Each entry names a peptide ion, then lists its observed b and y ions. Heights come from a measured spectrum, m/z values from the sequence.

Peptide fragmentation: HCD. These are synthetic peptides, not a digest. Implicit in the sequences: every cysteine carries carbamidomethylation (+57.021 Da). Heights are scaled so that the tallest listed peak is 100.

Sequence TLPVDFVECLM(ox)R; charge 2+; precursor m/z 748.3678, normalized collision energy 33
175.119 13 y1
215.139 29 b2
312.192 8 b3
322.154 8 y2
435.238 7 y3
592.776 1 y9(2+)
595.269 25 y4
641.302 86 y10(2+)
673.356 1 b6
697.844 3 y11(2+)
724.312 63 y5
823.380 44 y6
970.448 39 y7
1085.475 100 y8
1184.544 23 y9
1281.597 35 y10

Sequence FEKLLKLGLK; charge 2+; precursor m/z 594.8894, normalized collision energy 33
147.113 47 y1
260.197 8 y2
277.118 28 b2
317.218 22 y3
405.213 11 b3
430.302 36 y4
456.834 65 y8(2+)
518.297 33 b4
521.355 17 y9(2+)
558.397 38 y5
631.381 12 b5
671.481 81 y6
759.476 3 b6
784.565 100 y7
872.560 5 b7
912.660 63 y8
929.582 7 b8
1041.703 10 y9
1042.666 13 b9

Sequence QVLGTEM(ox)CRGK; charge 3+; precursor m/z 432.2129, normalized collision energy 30
147.113 4 y1
204.134 3 y2
228.134 5 b2
260.637 1 y4(2+)
334.154 9 y5(2+)
360.235 4 y3
398.676 12 y6(2+)
449.199 22 y7(2+)
477.710 100 y8(2+)
520.266 21 y4
534.252 54 y9(2+)
574.763 5 b10(2+)
583.786 3 y10(2+)
667.301 15 y5
796.344 10 y6
897.392 3 y7
954.413 8 y8

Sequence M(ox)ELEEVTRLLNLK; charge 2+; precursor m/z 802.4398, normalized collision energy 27
147.113 67 y1
260.197 73 y2
277.085 58 b2
374.240 86 y3
390.169 86 b3
487.324 38 y4
519.212 29 b4
559.282 15 b9(2+)
600.408 24 y5
648.255 12 b5
664.401 81 y11(2+)
672.845 100 b11(2+)
729.387 46 b12(2+)
857.557 57 y7
956.625 47 y8
1004.472 11 b8
1085.668 73 y9
1117.556 34 b9
1214.710 76 y10
1230.640 64 b10
1327.794 26 y11
1344.683 63 b11
1457.767 44 b12

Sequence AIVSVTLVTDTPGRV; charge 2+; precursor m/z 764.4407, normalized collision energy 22
185.128 22 b2
274.187 2 y2
284.197 19 b3
331.209 3 y3
371.229 14 b4
428.262 63 y4
470.297 14 b5
529.309 25 y5
571.345 20 b6
622.846 4 y12(2+)
644.336 38 y6
672.380 14 y13(2+)
684.429 21 b7
705.901 7 b14(2+)
745.384 100 y7
783.497 25 b8
844.452 84 y8
884.545 10 b9
957.536 32 y9
999.572 4 b10
1058.584 80 y10
1100.620 18 b11
1157.652 10 y11
1244.684 22 y12
1343.753 8 y13

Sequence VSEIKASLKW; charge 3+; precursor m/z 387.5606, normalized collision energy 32
187.108 23 b2
205.097 100 y1
333.192 75 y2
358.203 9 b7(2+)
366.724 18 y6(2+)
423.266 20 y7(2+)
446.276 16 y3
531.303 24 y9(2+)
533.308 18 y4
604.345 53 y5
732.440 64 y6
845.524 22 y7

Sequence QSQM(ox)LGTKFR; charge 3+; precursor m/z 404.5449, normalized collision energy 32
175.119 37 y1
216.098 15 b2
225.645 7 y3(2+)
276.169 13 y4(2+)
304.679 44 y5(2+)
322.187 60 y2
361.221 31 y6(2+)
434.739 20 y7(2+)
450.282 44 y3
498.768 3 y8(2+)
542.284 4 y9(2+)
551.330 36 y4
608.352 100 y5
721.436 29 y6
868.471 5 y7

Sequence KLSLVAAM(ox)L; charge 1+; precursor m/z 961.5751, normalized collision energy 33
132.102 3 y1
242.186 18 b2
279.137 38 y2
329.218 14 b3
350.174 21 y3
421.212 12 y4
442.302 23 b4
520.280 11 y5
541.371 100 b5
612.408 80 b6
633.364 5 y6
683.445 96 b7
830.480 23 b8

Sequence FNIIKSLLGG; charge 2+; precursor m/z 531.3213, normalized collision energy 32
133.061 41 y2
246.145 10 y3
262.119 100 b2
359.229 1 y4
375.203 24 b3
446.261 3 y5
488.287 4 b4
574.356 36 y6
687.440 49 y7
703.414 7 b6
800.524 26 y8
816.498 11 b7
914.567 8 y9
929.582 5 b8

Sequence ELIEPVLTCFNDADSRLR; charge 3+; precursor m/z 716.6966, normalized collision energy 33
175.119 12 y1
243.134 35 b2
266.172 2 y4(2+)
288.203 27 y2
356.218 20 b3
444.304 5 y3
531.336 19 y4
547.273 1 y9(2+)
627.288 16 y10(2+)
646.363 23 y5
677.812 100 y11(2+)
717.400 14 y6
734.354 28 y12(2+)
783.888 8 y13(2+)
832.415 33 y14(2+)
832.427 100 y7
896.936 27 y15(2+)
946.470 58 y8
953.478 17 y16(2+)
1093.538 41 y9
1253.569 6 y10
1354.617 48 y11

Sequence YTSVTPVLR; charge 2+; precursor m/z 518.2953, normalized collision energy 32
175.119 8 y1
242.666 2 y4(2+)
265.118 15 b2
288.203 1 y2
293.190 2 y5(2+)
352.150 2 b3
387.271 1 y3
484.324 33 y4
585.372 38 y5
684.440 18 y6
771.472 100 y7
872.520 25 y8

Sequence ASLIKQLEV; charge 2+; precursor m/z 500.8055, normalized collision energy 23
118.086 67 y1
159.076 27 b2
247.129 18 y2
272.160 22 b3
321.203 2 b6(2+)
360.213 3 y3
377.745 5 b7(2+)
385.245 22 b4
421.771 35 y7(2+)
442.266 30 b8(2+)
465.287 5 y8(2+)
488.271 5 y4
513.340 4 b5
616.366 69 y5
641.398 26 b6
729.451 65 y6
754.482 67 b7
842.535 33 y7
883.525 100 b8
929.567 7 y8